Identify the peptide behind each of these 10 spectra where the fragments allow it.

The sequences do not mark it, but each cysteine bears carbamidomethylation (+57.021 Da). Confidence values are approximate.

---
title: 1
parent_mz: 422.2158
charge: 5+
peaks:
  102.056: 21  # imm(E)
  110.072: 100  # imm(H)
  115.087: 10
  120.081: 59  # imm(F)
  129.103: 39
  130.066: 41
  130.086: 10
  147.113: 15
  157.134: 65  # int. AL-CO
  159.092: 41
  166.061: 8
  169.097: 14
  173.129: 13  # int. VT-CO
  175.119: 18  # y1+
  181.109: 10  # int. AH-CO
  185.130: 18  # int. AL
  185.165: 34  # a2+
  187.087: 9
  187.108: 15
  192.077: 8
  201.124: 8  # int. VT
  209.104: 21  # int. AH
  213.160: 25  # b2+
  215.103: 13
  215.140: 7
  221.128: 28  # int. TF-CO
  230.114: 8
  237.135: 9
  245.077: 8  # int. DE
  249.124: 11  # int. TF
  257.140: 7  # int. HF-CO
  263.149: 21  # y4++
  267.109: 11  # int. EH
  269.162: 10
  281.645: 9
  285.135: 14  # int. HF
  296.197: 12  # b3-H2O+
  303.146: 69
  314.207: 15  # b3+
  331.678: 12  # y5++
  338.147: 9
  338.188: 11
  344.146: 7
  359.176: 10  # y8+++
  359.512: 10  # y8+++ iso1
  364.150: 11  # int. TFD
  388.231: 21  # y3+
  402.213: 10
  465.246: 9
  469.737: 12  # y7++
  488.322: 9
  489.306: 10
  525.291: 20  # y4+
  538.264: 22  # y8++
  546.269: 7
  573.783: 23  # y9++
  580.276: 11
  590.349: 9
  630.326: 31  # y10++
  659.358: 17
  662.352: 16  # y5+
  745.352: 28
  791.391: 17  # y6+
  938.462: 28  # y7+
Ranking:
#1 LVTFDEAALAHFEHHNVR at M+1 - confident
Modifications: none; Formula: C95H140N28O27; Explained intensity: 61%; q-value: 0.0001

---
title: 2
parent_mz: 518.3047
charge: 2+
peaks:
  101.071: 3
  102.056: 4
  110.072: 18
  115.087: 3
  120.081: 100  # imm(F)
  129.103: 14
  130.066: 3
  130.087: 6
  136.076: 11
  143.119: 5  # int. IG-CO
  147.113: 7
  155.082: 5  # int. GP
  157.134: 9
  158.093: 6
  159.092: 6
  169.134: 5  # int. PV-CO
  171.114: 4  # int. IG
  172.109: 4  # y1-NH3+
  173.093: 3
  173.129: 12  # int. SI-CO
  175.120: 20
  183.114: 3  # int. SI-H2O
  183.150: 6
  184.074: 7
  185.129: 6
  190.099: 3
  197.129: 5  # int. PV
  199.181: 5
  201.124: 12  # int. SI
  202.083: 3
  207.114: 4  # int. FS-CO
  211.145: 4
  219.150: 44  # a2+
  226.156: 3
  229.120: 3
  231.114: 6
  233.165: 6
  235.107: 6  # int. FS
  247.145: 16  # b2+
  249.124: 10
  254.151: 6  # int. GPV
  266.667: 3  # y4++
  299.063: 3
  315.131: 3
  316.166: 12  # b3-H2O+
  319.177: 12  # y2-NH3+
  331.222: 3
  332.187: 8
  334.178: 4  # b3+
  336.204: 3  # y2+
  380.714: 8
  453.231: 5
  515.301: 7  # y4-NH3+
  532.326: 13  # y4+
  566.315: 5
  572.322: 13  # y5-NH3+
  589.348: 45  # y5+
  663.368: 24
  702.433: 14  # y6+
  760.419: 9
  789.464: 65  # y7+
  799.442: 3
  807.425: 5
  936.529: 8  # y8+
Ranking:
#1 VFSIGPVFR[Methyl] - unlikely

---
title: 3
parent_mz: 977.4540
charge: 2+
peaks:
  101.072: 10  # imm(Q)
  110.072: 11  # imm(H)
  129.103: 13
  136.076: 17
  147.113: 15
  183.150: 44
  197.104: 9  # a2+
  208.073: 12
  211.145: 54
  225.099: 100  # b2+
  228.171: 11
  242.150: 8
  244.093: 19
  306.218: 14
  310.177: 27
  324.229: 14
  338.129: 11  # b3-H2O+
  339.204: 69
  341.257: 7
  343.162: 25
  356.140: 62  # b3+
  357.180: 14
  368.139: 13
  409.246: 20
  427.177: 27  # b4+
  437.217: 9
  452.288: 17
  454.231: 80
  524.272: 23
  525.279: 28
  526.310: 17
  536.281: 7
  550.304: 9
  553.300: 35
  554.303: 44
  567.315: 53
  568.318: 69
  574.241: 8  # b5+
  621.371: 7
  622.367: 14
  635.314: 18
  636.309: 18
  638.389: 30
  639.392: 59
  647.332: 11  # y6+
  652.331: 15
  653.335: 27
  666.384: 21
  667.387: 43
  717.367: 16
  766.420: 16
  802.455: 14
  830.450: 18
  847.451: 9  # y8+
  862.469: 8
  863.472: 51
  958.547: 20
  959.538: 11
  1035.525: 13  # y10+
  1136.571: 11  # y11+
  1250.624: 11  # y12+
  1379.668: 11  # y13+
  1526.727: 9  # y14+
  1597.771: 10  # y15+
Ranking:
#1 SHMAFENTSTSIAAAQMR at M+1 - confident
Modifications: none; Formula: C80H129N25O28S2; Explained intensity: 21%; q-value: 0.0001

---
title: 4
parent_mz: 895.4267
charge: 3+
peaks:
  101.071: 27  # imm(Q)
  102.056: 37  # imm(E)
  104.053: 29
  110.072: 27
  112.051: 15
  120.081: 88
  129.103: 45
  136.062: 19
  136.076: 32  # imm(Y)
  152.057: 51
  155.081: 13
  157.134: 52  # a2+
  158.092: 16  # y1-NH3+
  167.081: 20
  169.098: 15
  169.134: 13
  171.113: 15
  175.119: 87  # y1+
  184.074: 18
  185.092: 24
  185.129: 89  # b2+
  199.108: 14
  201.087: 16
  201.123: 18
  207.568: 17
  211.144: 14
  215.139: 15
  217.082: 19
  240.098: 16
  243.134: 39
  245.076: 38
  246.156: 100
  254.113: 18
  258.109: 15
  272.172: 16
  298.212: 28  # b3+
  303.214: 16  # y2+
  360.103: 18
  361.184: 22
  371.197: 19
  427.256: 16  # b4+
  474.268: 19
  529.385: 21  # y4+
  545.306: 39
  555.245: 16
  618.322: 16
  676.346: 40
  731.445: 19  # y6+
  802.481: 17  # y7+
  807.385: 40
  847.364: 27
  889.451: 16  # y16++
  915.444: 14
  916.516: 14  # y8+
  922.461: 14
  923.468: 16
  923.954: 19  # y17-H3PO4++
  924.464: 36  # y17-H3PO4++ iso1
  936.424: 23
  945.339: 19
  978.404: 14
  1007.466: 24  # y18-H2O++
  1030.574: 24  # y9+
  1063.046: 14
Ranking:
#1 ALLEQPSS[Phospho]PSYDADVNNASDLIKR at M+1 - probable
#2 ALLEQPSSPS[Phospho]YDADVNNASDLIKR at M+1 - unlikely
Positional isomers that this scan does not fully resolve.
Modifications: phosphorylation on S8; Formula: C111H180N31O44P; Explained intensity: 35%

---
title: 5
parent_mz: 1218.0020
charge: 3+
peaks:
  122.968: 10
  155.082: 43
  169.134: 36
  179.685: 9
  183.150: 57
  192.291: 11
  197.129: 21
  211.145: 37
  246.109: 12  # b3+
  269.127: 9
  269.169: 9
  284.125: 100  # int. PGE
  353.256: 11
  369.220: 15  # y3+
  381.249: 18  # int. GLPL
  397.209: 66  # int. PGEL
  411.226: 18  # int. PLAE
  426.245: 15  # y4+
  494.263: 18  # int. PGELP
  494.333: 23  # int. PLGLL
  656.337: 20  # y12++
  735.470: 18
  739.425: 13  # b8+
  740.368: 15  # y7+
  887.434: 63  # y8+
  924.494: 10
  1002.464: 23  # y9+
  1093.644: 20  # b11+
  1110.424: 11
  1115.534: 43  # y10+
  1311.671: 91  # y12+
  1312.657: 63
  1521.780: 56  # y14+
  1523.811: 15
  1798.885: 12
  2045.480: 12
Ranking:
#1 STGLPLGLLLQPLAETQPGELPIPVLDFGEQGPPR at M+2 - probable
Modifications: none; Formula: C167H269N41O50; Explained intensity: 61%; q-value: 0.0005

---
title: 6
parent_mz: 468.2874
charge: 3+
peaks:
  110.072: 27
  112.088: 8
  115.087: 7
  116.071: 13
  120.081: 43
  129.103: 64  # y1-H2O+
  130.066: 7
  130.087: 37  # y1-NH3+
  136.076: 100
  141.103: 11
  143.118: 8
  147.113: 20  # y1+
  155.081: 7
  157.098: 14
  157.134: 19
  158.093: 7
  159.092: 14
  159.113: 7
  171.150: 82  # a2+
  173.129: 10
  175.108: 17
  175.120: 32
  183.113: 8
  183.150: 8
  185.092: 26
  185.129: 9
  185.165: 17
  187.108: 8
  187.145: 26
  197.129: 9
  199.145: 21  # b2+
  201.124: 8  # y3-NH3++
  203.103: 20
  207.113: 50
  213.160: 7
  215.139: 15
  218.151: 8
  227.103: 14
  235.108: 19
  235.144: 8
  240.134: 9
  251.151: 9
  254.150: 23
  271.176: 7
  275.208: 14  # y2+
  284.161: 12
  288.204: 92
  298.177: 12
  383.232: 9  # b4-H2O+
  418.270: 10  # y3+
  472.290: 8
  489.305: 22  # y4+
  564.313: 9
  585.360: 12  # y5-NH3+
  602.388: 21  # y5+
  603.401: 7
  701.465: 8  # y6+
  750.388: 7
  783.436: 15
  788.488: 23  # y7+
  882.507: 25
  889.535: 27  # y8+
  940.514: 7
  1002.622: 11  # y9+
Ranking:
#1 VVTTLTSVLAE[Methyl]KK - probable
Modifications: methylation on E11; Formula: C63H115N15O20; Explained intensity: 32%; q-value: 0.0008

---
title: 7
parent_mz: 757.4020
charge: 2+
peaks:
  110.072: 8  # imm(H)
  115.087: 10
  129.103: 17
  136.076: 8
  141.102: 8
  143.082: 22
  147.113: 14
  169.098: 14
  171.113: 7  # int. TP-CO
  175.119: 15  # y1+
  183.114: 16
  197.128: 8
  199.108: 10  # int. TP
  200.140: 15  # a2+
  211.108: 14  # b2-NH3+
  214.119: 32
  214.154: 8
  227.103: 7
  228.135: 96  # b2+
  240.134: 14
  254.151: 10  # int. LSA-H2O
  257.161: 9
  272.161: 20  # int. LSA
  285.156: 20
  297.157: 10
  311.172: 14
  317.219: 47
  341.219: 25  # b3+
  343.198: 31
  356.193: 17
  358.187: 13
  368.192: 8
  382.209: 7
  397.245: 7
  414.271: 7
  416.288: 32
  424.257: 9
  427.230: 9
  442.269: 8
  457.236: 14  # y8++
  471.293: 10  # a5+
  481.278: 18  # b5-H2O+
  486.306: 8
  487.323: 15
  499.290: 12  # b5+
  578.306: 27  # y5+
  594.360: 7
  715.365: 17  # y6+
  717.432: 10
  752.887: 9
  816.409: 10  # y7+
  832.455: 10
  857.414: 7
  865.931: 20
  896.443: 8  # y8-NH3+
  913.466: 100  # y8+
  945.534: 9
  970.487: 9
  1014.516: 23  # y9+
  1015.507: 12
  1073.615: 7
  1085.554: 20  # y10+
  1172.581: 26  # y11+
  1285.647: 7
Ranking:
#1 LNLSATPTHGAQFR at M+1 - confident
Modifications: none; Formula: C66H105N21O20; Explained intensity: 48%; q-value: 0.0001

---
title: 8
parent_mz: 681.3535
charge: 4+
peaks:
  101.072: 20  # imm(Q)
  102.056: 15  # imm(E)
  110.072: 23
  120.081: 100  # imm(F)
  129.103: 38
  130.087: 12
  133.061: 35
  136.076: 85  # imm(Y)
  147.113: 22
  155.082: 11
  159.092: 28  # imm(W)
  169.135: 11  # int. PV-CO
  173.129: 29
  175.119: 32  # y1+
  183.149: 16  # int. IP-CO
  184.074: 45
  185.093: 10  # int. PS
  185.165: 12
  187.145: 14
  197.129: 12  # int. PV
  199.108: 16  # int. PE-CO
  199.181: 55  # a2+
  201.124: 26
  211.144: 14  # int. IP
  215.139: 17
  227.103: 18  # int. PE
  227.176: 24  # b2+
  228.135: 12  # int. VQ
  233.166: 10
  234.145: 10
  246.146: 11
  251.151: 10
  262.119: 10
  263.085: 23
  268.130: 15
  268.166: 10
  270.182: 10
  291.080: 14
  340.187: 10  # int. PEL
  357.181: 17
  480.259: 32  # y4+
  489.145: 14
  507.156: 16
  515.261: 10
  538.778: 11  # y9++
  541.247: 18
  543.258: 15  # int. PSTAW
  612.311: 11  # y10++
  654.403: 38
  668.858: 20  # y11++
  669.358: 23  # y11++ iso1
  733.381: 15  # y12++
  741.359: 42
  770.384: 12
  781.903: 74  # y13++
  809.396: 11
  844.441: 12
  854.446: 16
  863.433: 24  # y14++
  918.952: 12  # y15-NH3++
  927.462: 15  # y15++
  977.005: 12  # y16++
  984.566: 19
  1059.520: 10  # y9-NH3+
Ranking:
#1 IIPSTAWVQYPELFPVREDFASR at M+1 - confident
Modifications: none; Formula: C128H189N31O35; Explained intensity: 54%; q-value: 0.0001

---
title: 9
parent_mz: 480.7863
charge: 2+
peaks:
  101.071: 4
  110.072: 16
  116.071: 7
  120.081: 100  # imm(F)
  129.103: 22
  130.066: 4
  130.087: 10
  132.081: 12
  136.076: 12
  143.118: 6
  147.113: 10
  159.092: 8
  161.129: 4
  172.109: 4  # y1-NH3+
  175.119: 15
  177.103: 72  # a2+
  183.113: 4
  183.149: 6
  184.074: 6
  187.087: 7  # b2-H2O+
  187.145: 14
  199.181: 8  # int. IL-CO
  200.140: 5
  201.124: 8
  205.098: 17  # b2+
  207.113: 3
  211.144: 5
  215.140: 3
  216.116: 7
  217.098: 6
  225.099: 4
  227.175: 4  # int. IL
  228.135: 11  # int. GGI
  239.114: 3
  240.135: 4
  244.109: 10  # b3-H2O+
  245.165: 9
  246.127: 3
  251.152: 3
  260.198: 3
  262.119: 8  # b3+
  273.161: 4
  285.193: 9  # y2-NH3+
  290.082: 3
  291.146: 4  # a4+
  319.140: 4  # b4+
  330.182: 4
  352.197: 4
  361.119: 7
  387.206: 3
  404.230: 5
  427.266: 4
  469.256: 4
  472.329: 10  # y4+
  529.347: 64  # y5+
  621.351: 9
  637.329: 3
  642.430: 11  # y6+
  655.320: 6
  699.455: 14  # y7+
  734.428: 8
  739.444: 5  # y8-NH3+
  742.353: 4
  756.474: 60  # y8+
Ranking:
#1 GFGGIGGILR[Methyl] - possible

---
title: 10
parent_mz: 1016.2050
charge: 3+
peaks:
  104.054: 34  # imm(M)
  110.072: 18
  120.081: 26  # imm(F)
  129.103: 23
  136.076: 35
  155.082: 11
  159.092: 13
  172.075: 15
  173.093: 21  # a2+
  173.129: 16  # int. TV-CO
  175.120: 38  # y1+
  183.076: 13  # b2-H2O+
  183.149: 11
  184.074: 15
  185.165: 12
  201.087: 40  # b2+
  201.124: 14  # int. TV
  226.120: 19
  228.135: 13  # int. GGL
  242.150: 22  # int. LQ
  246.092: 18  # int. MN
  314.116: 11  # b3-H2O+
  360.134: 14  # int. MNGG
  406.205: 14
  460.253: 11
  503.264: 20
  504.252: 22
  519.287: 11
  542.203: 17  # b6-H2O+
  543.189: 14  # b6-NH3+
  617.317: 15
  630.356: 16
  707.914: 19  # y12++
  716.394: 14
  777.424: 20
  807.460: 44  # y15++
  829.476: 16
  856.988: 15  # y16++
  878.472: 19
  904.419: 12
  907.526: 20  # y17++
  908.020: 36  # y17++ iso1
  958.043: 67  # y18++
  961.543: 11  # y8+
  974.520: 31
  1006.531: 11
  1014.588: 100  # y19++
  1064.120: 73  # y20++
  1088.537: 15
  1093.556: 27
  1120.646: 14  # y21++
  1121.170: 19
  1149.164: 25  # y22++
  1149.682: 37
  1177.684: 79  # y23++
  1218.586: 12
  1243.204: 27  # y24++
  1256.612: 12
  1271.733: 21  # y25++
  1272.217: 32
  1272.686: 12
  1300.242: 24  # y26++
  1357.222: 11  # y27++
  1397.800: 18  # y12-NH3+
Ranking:
#1 EAMNGGMGGLVLTTVGAAPTVRPLFTSLQR at M+2 - possible
#2 EAMN[Deamidated]GGMGGLVLTTVGAAPTVRPLFTSLQR at M+1 - possible
The 1 Da shift has two readings: isotope or deamidation.

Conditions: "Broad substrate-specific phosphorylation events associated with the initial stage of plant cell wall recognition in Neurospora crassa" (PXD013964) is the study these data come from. Derived from Neurospora crassa. The protease used was trypsin. Recorded on Q Exactive.